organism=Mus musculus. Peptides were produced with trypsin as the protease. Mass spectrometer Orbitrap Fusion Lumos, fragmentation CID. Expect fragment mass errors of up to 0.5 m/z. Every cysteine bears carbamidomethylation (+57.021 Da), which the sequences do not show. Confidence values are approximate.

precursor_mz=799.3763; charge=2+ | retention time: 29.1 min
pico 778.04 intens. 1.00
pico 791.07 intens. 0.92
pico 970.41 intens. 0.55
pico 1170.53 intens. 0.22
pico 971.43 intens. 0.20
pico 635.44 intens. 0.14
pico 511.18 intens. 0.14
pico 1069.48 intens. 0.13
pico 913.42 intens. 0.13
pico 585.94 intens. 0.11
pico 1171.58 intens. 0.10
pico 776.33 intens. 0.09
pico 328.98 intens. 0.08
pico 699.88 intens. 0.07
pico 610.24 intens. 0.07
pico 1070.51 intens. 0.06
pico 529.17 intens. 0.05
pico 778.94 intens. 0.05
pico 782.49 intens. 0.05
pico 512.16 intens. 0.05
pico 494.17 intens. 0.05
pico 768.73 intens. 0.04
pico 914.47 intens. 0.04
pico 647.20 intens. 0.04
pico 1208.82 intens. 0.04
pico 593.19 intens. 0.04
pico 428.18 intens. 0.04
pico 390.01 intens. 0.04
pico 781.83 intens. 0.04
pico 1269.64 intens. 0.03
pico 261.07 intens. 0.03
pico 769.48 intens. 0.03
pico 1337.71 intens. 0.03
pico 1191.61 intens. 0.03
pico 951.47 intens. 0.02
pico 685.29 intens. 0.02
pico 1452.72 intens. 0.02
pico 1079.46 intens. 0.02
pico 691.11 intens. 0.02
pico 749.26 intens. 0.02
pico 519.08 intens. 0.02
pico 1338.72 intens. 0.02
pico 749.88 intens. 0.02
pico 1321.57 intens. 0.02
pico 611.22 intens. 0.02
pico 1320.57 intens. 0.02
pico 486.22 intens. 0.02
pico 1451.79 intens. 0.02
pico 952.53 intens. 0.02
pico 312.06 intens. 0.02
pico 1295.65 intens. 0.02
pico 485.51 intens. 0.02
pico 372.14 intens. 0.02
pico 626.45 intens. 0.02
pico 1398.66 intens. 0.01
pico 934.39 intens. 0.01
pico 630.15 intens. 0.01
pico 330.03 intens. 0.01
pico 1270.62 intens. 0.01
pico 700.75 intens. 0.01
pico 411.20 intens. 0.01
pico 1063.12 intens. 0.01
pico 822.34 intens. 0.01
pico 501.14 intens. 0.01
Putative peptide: [Carbamyl]-GVEVTVGHEQEEGGK [moderate]
Precursor neutral mass: 1596.738 Da
Identified fragments: y9 at 970.41, y11 at 1170.53, y9 M+1 at 971.43, y12²⁺ at 635.44, b5-H2O at 511.18, y10 at 1069.48, y8 at 913.42, y11²⁺ at 585.94, y11 M+1 at 1171.58, y7 at 776.33, b3 at 328.98, y13²⁺ at 699.88, b6-H2O at 610.24, y10 M+1 at 1070.51, b5 at 529.17, b5-H2O M+1 at 512.16, y8 M+1 at 914.47, y6 at 647.20, b4 at 428.18, y12 at 1269.64, y3 at 261.07, b12 at 1337.71, b11-NH3 at 1191.61, b9 at 951.47, b7 at 685.29, b10 at 1079.46, y14²⁺ at 749.26, b12 M+1 at 1338.72, b6-H2O M+1 at 611.22, y12 M+1 at 1270.62